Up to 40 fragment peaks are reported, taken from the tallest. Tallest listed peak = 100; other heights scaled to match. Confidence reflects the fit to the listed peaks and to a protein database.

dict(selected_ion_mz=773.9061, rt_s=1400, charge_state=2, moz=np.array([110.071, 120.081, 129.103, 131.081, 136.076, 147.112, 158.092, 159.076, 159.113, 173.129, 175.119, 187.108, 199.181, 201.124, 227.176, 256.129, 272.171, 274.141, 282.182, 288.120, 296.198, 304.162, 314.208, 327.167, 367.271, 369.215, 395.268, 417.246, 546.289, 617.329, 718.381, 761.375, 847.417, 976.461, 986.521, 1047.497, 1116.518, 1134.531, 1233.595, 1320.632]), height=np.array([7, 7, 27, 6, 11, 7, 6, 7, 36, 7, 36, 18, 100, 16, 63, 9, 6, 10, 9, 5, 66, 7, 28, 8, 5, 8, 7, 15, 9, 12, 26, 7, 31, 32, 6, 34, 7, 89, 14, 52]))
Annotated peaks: 175.119 y1 +R, 304.162 y2 +E, 417.246 y3 +I, 546.289 y4 +E, 617.329 y5 +A, 718.381 y6 +T, 847.417 y7 +E, 976.461 y8 +E, 1047.497 y9 +A, 1134.531 y10 +S, 1233.595 y11 +V, 1320.632 y12 +S, 227.176 b2 +IL, 314.208 b3 +S, 158.092 y1-NH3, 1116.518 y10-H2O, 296.198 b3-H2O, 395.268 b4-H2O, 199.181 a2, 131.081 internal SA-CO, 159.076 internal SA, 159.113 internal SV-CO, 173.129 internal LS-CO, 187.108 internal SV, 201.124 internal LS, 256.129 internal SVS-H2O, 274.141 internal SVS, 288.120 internal SAE
Proposed peptides:
1. ILSVSAEETAEIER, 0.99
Molecular formula: C65H111N17O26
Calculated mass: 1545.7886 Da
Intensity explained: 87%
Backbone bonds with an ion: 12 of 13
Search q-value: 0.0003
Source protein: Lipoprotein (NITMOv2_3711, A0A0K2GGL1)
Position in protein: 223-236
Organism: Nitrospira moscoviensis
Residues whose order the peaks leave open: none

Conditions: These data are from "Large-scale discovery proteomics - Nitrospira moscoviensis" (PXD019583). The sample was obtained from Nitrospira moscoviensis. Proteolysis: trypsin. These spectra were measured on Q Exactive.